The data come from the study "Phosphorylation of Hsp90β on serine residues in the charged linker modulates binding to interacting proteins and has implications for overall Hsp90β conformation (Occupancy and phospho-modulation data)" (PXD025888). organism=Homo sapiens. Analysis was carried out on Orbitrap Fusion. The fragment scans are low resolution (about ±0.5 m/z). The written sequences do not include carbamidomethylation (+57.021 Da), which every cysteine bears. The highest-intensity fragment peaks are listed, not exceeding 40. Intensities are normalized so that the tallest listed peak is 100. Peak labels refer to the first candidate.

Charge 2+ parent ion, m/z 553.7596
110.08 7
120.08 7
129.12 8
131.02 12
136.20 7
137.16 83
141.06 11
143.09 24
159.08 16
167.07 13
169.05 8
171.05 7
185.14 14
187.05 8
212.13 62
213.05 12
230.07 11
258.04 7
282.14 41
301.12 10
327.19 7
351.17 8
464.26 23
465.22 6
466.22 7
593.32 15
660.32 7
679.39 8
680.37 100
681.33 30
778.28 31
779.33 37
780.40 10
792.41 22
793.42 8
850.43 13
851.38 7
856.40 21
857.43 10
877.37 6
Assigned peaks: 185.14 is y1 +R(+10.01); 282.14 is y2 +P; 778.28 is y6; 877.37 is y7 +V; 159.08 is b2 +AS; 230.07 is b3 +A; 167.07 is y1-H2O; 351.17 is y3-H3PO4; 464.26 is y4-H3PO4; 593.32 is y5-H3PO4; 680.37 is y6-H3PO4; 779.33 is y7-H3PO4; 850.43 is y8-H3PO4; 141.06 is b2-H2O; 212.13 is b3-H2O; 131.02 is a2; 301.12 is a4; 465.22 is y4-H3PO4 isotope; 681.33 is y6-H3PO4 isotope; 780.40 is y7-H3PO4 isotope; 851.38 is y8-H3PO4 isotope
Best hit: ASAVSELS(+79.97)PR(+10.01)
Chance of being right: 99%
Theoretical neutral mass: 1105.5044 Da; Backbone bonds with an ion: 5 of 9; From protein: Thyroid hormone receptor-associated protein 3 (THRAP3, Q9Y2W1); Protein's organism: Homo sapiens